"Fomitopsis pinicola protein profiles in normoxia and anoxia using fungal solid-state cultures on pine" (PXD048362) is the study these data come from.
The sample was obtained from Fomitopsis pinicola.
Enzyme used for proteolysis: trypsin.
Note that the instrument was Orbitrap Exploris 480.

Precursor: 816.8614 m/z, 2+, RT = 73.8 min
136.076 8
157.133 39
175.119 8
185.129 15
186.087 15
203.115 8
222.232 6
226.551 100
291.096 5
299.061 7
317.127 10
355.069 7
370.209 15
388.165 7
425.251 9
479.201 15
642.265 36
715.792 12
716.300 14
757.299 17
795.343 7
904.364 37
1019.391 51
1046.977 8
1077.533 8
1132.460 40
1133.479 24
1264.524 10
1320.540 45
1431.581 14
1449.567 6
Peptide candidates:
  AIQGMLDFDYSC(+57.02)GR (near certain, 99%)
PTMs: carbamidomethylation on C12; Precursor error: +0.6 ppm; Matched intensity: 58%; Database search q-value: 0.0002
Peaks accounted for:
m/z 1019.391: y8
m/z 1320.540: y11
m/z 157.133: a2
m/z 904.364: y7
m/z 642.265: y5
m/z 757.299: y6
m/z 370.209: b4
m/z 186.087: internal QG
m/z 479.201: y4
m/z 185.129: b2
m/z 1431.581: y12-NH3
m/z 716.300: y12-H2O 2+ iso1
m/z 715.792: y12-H2O 2+
m/z 317.127: internal QGM
m/z 136.076: immonium Y
m/z 175.119: y1